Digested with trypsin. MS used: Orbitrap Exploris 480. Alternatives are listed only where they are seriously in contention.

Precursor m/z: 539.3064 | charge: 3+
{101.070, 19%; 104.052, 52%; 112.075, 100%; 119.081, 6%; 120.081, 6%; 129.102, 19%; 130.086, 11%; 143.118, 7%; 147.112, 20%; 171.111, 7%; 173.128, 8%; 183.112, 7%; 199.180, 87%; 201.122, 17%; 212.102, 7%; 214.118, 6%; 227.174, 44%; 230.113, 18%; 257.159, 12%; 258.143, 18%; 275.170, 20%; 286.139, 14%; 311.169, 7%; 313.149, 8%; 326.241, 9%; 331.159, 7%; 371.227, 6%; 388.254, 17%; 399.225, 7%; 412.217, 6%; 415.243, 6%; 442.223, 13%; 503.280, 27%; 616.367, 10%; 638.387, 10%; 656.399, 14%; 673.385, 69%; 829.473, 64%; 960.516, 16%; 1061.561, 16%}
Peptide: LIVTQTMK[Formyl]GLDIQK (0.90)
Elemental formula: C71H126N18O22S; Precursor mass error: -2.5 ppm; Intensity explained: 83%; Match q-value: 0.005; Source protein: Beta-lactoglobulin (LGB, P02754); Protein's organism: Bos taurus; Residues whose order the peaks leave open: T4-Q5
Ion assignments: 101.070 Imm-Q, 104.052 Imm-M, 129.102 y1-H2O, 130.086 y1-NH3, 143.118 internal GL-CO, 147.112 y1, 171.111 internal GL, 173.128 internal VT-CO, 183.112 internal VT-H2O, 199.180 a2, 201.122 internal VT, 212.102 internal TQ-H2O, 214.118 internal K[Formyl]G, 227.174 b2, 230.113 internal TQ, 257.159 y2-H2O, 258.143 y2-NH3, 275.170 y2, 286.139 internal GLD, 313.149 internal TQT-H2O, 326.241 b3, 331.159 internal TQT, 371.227 y3-NH3, 388.254 y3, 399.225 internal GLDI, 415.243 y7(2+), 503.280 y4, 616.367 y5, 638.387 b6-H2O, 656.399 b6, 673.385 y6, 829.473 y7, 960.516 y8, 1061.561 y9